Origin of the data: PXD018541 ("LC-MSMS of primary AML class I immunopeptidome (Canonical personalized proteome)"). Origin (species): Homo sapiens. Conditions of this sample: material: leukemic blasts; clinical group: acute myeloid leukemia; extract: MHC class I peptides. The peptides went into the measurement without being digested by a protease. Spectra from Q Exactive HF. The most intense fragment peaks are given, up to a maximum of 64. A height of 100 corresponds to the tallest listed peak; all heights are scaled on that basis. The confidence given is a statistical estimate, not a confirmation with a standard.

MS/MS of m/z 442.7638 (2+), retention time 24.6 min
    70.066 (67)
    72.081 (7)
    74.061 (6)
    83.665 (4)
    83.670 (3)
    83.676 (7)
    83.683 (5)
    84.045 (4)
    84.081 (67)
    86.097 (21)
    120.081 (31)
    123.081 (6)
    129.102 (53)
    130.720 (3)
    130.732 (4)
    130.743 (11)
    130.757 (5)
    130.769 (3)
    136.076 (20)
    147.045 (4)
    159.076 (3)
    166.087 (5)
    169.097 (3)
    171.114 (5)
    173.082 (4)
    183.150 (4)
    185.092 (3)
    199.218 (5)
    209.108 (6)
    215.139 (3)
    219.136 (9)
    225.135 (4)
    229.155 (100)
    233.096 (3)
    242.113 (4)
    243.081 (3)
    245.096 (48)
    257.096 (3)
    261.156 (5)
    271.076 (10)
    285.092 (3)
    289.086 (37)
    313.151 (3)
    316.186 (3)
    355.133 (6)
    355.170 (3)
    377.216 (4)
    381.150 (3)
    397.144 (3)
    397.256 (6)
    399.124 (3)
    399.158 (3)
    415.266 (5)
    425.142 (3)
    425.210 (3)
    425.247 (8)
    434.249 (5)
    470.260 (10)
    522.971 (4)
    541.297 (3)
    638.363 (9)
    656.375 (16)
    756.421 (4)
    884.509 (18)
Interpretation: KSKAPGSPL 99%
Precursor mass error: +0.4 ppm; Share of listed intensity explained: 45%; Backbone bonds with an ion: 6 of 8; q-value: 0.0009; Protein: CapZ-interacting protein (RCSD1, Q6JBY9); Taxon: Homo sapiens; Precursor neutral mass: 883.513 Da; Order not shown by the fragments: S2-K3, P5-G6
Ions assigned:
70.066,imm. P
84.081,imm. K-NH3
86.097,imm. L/I
229.155,y2
242.113,PGS internal
313.151,APGS internal
316.186,y3
377.216,b8 2+
397.256,b4-H2O
415.266,b4
434.249,precursor-NH3 2+
470.260,y5
541.297,y6
638.363,b7-H2O
656.375,b7
756.421,y8